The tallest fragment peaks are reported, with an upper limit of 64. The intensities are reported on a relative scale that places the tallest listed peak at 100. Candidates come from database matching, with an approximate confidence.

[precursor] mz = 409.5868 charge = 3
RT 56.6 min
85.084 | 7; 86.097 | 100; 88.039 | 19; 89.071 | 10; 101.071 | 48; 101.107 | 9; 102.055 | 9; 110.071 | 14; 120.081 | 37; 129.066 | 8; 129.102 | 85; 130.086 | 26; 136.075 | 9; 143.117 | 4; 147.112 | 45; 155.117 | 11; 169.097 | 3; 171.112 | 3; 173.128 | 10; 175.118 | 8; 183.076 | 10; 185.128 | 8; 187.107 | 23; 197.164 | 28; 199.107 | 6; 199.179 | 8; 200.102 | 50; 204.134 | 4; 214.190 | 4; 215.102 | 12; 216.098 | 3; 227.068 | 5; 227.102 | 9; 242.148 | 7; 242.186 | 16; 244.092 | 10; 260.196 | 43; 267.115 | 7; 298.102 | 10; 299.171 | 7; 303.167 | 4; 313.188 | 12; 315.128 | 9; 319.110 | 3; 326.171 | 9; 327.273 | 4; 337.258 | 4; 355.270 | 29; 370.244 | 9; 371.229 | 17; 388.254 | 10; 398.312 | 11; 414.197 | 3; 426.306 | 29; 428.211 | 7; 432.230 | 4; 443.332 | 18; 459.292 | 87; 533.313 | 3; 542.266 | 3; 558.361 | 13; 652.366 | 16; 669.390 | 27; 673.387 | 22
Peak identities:
Imm-L/I 86.097
Imm-D 88.039
Imm-Q 101.071
a1 101.107
y1-H2O 129.102
y1-NH3 130.086
int. VA-CO 143.117
y1 147.112
int. VA 171.112
int. LA 185.128
int. DV-CO 187.107
int. AQ 200.102
a2 214.190
int. DV 215.102
int. QD-CO 216.098
int. QL 242.148
b2 242.186
int. QD 244.092
y2 260.196
int. VAQ 299.171
int. LAQ 313.188
int. AQD 315.128
a3 327.273
b3-H2O 337.258
b3 355.270
y3-H2O 370.244
y3-NH3 371.229
y3 388.254
a4 398.312
int. AQDV 414.197
b4 426.306
int. LAQD 428.211
y4 459.292
y5 558.361
b6-NH3 652.366
b6 669.390
y6 673.387
Top candidate: KILAQDVAQLK, 99%
PTMs: none
Molecular formula: C55H99N15O16
Protein: Chromosome-associated kinesin KIF4A (KIF4A, O95239)
Residues: 772-782
Order not fixed by the main ion series: K1-I2

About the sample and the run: Species: Homo sapiens. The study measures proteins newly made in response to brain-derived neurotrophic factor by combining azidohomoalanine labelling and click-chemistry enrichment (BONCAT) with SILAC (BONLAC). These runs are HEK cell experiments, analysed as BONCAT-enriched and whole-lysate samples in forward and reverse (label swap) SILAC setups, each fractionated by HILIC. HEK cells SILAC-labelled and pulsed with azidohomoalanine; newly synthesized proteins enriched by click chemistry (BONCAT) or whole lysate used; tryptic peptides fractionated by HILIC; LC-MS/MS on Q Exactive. The sample: material: cultured cells; fraction: HILIC fraction 11. The digest was prepared with trypsin. Dissociation method: HCD.